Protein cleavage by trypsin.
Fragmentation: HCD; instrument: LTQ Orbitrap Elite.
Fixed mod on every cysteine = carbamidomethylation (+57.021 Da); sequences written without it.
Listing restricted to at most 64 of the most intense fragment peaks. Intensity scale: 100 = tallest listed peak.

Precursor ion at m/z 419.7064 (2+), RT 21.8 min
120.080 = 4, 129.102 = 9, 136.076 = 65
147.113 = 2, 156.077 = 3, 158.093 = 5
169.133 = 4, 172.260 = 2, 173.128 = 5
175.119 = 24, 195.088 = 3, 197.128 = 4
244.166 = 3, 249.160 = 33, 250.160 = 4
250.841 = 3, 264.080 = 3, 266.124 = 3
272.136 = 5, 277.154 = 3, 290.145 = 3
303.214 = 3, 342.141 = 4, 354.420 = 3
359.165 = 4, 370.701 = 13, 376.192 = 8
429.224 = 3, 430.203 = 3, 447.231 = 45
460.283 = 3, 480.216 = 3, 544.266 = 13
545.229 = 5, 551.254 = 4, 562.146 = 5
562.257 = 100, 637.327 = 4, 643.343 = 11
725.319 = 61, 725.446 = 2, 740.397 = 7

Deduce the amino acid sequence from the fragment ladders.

Neutral precursor mass: 837.398 Da, from m/z 419.7064 at charge 2+.

y ladder, read from the C-terminal end, beginning with water plus a proton (19.018):
y1 175.119: +156.101 = R
y3 376.192: +201.073 = perhaps N + S (order unknown)
y4 447.231: +71.039 = A
y5 562.257: +115.026 = D
y6 725.319: +163.062 = Y
Remaining mass between the last y ion and MH+: 113.09 = L/I

Reading, N- to C-terminus: LYDA<gap 201.073>R (unresolved stretches are given as masses). Read L as L or I.

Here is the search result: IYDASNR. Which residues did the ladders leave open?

201.073 Da is SN, whose residues add up to 201.075.
Whole peptide: calculated 837.398 Da, measured 837.398.

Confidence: 99%
Peak annotations: y_1 175.12 | y_3 376.19 | y_4 447.23 | y_5 562.26 | y_6 725.32 | b_2 277.15 | y_1-NH3 158.09 | y_2-NH3 272.14 | y_3-NH3 359.17 | y_4-H2O 429.22 | y_4-NH3 430.20 | y_5-NH3 545.23 | a_2 249.16 | Y immonium 136.08